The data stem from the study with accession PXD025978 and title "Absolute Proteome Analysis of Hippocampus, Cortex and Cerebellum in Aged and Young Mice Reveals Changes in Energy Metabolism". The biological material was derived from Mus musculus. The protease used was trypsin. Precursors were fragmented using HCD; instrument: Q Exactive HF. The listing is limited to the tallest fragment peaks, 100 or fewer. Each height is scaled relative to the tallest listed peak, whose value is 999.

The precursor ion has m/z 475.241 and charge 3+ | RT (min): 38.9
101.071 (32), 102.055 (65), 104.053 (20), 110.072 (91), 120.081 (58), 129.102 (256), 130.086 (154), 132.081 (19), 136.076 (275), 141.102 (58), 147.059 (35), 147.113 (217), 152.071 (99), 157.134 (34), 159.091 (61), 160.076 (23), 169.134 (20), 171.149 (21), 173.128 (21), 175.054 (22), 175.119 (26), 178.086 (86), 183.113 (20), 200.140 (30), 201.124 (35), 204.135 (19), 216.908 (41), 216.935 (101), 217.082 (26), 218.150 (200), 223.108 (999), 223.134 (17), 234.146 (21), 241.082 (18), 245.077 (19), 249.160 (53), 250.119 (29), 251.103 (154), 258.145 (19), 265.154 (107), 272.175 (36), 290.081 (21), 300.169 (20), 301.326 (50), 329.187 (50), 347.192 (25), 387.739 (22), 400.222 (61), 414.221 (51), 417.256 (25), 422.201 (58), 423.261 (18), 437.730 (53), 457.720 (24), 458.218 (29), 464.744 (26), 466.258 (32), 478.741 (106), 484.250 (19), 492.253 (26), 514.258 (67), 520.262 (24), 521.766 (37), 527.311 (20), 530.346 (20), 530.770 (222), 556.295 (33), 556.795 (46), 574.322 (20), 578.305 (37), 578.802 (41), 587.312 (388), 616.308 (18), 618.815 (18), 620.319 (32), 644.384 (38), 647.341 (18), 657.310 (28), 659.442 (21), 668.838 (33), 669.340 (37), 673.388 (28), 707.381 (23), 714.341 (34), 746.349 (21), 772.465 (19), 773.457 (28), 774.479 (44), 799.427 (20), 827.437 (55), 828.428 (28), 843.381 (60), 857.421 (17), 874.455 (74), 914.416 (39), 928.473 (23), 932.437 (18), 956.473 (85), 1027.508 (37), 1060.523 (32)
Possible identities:
- SYLWARYHEAK, probability 99%
Modified residues: none
From protein: 5'-nucleotidase domain-containing protein 3 (Nt5dc3, Q3UHB1)
Position in protein: 53-63
Neutral mass: 1422.701 Da
Stretches of unproven order: A5-Y7
Labelled peaks: {"immonium E": 102.055, "immonium H": 110.072, "y1-H2O": 129.102, "y1-NH3": 130.086, "immonium Y": 136.076, "y1": 147.113, "immonium W": 159.091, "y2-H2O": 200.140, "y2-NH3": 201.124, "y2": 218.150, "a2": 223.108, "b2": 251.103, "LW-CO internal": 272.175, "LW internal": 300.169, "y3": 347.192, "y7++": 437.730, "y4": 484.250, "y8-H2O++": 521.766, "LWAR internal": 527.311, "y8++": 530.770, "y9-H2O++": 578.305, "y9-NH3++": 578.802, "y9++": 587.312, "y10++": 668.838, "y10++ 13C": 669.340, "y7-NH3": 857.421, "y7": 874.455, "y8": 1060.523}